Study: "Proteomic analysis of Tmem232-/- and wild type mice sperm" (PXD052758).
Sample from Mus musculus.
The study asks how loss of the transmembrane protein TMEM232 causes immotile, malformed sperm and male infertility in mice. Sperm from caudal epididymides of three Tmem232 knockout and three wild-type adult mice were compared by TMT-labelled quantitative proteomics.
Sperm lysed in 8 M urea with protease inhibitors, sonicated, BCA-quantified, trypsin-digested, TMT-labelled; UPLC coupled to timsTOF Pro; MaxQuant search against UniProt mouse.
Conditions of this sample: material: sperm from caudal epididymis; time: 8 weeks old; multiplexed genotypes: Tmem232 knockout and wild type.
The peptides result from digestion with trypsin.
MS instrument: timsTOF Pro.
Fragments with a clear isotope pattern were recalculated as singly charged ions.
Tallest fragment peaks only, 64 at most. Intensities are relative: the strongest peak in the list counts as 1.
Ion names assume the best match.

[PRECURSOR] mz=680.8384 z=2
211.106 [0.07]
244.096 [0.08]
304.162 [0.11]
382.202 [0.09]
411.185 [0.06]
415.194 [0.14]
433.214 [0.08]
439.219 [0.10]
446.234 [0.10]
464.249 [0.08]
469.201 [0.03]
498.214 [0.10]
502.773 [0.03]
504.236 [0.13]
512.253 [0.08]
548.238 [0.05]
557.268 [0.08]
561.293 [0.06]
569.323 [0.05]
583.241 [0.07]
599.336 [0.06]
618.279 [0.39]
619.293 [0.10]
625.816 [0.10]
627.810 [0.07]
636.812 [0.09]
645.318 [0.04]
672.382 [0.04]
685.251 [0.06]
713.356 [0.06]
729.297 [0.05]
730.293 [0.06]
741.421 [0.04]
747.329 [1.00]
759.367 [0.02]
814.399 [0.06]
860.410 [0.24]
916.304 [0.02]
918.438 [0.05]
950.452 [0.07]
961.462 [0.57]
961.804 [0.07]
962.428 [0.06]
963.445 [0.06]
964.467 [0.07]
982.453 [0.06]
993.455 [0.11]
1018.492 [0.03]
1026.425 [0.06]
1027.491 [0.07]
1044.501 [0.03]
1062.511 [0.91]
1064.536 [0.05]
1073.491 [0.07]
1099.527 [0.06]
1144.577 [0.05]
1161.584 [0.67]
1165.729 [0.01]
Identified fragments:
m/z 304.162: y2
m/z 504.236: y4
m/z 618.279: y5
m/z 747.329: y6
m/z 860.410: y7
m/z 961.462: y8
m/z 1062.511: y9
m/z 1161.584: y10
m/z 645.318: y11++
m/z 415.194: y3-H2O
m/z 730.293: y6-NH3
m/z 1044.501: y9-H2O
m/z 636.812: y11-NH3++
m/z 382.202: b4-H2O
Leading candidate: AQVTTIENAEER [99%]
Explained intensity: 62%
Bond coverage: 9 of 11
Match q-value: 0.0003
From protein: Fibrous sheath-interacting protein 2 (Fsip2, A2ARZ3)
Protein positions: 4682-4693
Stretches of unproven order: A9-E10, E11-R12